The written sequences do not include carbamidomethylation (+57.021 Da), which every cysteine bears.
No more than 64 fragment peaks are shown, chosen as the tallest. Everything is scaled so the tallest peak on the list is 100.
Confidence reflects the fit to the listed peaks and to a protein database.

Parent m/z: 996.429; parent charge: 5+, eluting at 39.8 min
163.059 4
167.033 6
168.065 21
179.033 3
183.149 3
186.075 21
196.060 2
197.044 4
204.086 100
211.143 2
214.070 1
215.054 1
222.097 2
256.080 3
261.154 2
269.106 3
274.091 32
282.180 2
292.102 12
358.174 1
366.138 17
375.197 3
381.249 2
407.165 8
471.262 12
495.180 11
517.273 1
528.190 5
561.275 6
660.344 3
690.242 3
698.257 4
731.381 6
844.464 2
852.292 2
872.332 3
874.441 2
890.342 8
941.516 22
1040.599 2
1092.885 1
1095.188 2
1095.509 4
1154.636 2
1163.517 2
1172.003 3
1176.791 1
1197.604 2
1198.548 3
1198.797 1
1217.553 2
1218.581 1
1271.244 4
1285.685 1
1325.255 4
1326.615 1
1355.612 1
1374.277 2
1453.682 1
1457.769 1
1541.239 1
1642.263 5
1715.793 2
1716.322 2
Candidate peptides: no reliable match

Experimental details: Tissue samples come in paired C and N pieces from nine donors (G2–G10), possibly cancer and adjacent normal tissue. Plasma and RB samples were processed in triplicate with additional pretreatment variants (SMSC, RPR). Proteolytic enzyme: trypsin. Fragment ions were generated by HCD.